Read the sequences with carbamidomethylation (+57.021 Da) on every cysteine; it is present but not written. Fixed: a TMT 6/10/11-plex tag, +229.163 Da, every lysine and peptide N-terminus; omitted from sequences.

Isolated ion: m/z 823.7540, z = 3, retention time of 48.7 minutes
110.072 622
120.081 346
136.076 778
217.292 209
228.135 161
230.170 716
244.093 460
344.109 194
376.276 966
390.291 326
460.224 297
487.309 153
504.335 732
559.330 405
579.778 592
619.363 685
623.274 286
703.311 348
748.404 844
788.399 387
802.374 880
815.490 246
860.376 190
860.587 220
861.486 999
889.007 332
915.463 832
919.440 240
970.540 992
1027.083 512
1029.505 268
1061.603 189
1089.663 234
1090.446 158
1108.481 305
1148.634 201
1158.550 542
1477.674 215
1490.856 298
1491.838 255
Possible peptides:
* DN[Deamidated]ENVINEYSSILEDQK (90%)
* DNEN[Deamidated]VINEYSSILEDQK (5%)
The peaks do not settle the modification site.
Formula: C100[13C]8H171N23[15N]2O40; Calculated monoisotopic mass: 2468.2324 Da; Matched intensity: 58%; Cleavages seen: 13 of 16; Source protein: Fibrinogen beta chain (Fgb, P14480); Protein positions: 152-168; Species: Rattus norvegicus
Ion assignments (top candidate): 861.486 y5, 376.276 y1, 802.374 b5, 748.404 y4, 915.463 b6, 136.076 imm Y, 504.335 y2, 230.170 whole tag, 619.363 y3, 1158.550 b8, 244.093 internal EN, 703.311 b4, 460.224 b2, 1029.505 b7, 1477.674 b11-H2O, 1148.634 y8, 1061.603 y7, 228.135 internal IN, 487.309 y2-NH3

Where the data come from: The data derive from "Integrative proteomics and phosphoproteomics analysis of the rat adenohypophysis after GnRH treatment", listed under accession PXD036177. The sample was taken from Rattus norvegicus. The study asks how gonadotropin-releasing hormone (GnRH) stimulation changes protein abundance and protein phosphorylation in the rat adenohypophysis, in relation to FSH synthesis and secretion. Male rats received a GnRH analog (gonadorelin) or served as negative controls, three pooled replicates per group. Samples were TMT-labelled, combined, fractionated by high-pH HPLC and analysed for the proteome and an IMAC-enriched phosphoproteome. Recorded for this sample: material: adenohypophysis; multiplexed conditions: negative control and GnRH (gonadorelin) treated. Proteins were digested with trypsin. Instrument: Q Exactive HF; fragmentation: HCD.